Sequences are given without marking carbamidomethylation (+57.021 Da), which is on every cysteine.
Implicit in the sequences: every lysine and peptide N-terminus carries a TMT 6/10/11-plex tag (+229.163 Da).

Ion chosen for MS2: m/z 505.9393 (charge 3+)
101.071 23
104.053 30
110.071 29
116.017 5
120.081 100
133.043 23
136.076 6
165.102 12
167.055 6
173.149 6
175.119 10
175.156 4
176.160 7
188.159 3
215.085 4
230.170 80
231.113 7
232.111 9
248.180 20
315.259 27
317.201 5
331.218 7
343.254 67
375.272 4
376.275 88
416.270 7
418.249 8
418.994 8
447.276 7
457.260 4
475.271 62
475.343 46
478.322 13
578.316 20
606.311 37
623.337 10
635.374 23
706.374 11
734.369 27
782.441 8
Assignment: TSGMQFCVK
Confidence in the match: 99%
Mods: only the fixed ones
Molecular formula: C60[13C]8H112N14[15N]2O18S2
Precursor mass error: -2.0 ppm
Matched intensity: 70%
Bond coverage: 8 of 8
From protein: Complement C5 (C5, P01031)
Precursor neutral mass: 1514.796 Da
Peak annotations:
immonium F 120.08
y1 376.28
tag ion 230.17
b3 475.27
y2 475.34
b4 606.31
immonium M 104.05
b5 734.37
y3 635.37
immonium C(cam) 133.04
immonium Q 101.07
a4 578.32
a5 706.37
y4 782.44
b2 418.25
b1 331.22
a3 447.28
b3-H2O 457.26

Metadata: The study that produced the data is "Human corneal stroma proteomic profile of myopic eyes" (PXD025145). Sampled organism(s): Homo sapiens. The sample: run type: fraction series; material: corneal stroma tissue (surgical lenticule); clinical group: myopia; tmt channels: low myopia (3 pools) and high myopia (3 pools); fraction: fraction 14. Peptides were produced with trypsin as the protease. Spectra from Q Exactive, fragmentation method HCD.